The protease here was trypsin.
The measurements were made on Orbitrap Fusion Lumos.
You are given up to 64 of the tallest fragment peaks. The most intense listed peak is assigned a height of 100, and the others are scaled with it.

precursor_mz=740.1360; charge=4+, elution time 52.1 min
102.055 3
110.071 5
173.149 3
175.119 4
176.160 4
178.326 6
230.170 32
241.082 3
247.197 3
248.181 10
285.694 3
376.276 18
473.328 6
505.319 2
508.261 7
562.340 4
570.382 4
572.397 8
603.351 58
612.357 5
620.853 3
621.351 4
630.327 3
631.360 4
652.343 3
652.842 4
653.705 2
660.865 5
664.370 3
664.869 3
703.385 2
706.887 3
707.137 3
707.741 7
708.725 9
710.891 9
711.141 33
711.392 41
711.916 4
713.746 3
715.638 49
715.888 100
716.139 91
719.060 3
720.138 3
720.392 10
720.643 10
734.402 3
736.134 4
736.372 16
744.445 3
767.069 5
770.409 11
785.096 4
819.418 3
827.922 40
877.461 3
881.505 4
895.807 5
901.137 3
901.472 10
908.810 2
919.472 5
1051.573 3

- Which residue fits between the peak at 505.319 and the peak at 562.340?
  Here the gap is 57.021, a match for glycine (G) with its residue mass of 57.021.

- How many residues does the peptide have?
  Peptide length = 19 residues.

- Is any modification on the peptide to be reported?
  Yes. To be listed: a TMT 6/10/11-plex tag on the N-terminus, a TMT 6/10/11-plex tag on K6, phosphorylation on S16 and a TMT 6/10/11-plex tag on K19.

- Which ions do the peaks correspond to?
  y1 +K[TMT6plex]	376.276
y2 +E	505.319
y3 +G	562.340
y9²⁺	652.343
b2 +[TMT6plex]-YD	508.261
b3 +L	621.351
b4 +D	736.372
b6²⁺ +FK[TMT6plex]	620.853
b7²⁺ +S	664.370
b9²⁺ +PD	770.409
b10²⁺ +D	827.922
y4-H3PO4	631.360
y5-H3PO4	744.445
y6-H3PO4	881.505
y9-H3PO4²⁺	603.351
y10-H3PO4²⁺	660.865
parent-H3PO4⁴⁺	715.638
Imm-E	102.055
Imm-H	110.071
cleaved tag	230.170
y9²⁺ M+1	652.842
b7²⁺ M+1	664.869
parent-H3PO4⁴⁺ M+1	715.888
parent-H3PO4⁴⁺ M+2	716.139

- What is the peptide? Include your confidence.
  - [TMT6plex]-YDLDFK[TMT6plex]SPDDPARHIS[Phospho]GEK[TMT6plex] [probable]

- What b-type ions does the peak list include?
  b2, b3, b4, b6, b7, b9 and b10.

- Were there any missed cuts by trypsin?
  2, after K6 and R13.